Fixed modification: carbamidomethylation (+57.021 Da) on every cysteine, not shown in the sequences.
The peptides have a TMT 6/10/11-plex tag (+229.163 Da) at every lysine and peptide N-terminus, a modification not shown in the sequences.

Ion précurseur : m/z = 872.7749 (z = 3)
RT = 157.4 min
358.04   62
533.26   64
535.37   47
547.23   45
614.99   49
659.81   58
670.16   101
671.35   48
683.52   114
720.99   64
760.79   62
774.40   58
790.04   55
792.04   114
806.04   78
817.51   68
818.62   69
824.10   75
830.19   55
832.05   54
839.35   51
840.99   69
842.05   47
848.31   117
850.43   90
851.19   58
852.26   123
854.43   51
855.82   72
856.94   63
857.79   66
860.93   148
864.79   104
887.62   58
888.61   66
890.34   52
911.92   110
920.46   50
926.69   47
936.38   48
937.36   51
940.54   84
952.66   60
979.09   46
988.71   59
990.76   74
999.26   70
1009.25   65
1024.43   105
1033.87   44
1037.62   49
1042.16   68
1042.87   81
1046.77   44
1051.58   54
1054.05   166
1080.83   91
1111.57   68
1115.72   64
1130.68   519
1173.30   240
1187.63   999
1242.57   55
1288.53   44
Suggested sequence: FAVDFQTGFSGNDIAFHFNPR
Match confidence: toss-up
Not ruled out: FAVNFQTGFSGNDIAFHFNPR selected as M+1 (long shot)
Annotation, taking the likeliest candidate: 533.26 = y4, 547.23 = b3, 670.16 = y5, 671.35 = y5 iso1, 790.04 = y14++, 817.51 = y6, 864.79 = b14++, 888.61 = y7, 920.46 = b6-NH3, 937.36 = b6, 1042.87 = b17++, 1173.30 = b19++, 1242.57 = b9

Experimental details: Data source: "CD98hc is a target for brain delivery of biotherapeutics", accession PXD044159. The sample was sourced from Homo sapiens. The peptides come from proteins digested with trypsin. Acquired on Orbitrap Fusion with CID. Fragment m/z values are accurate only to about 0.5.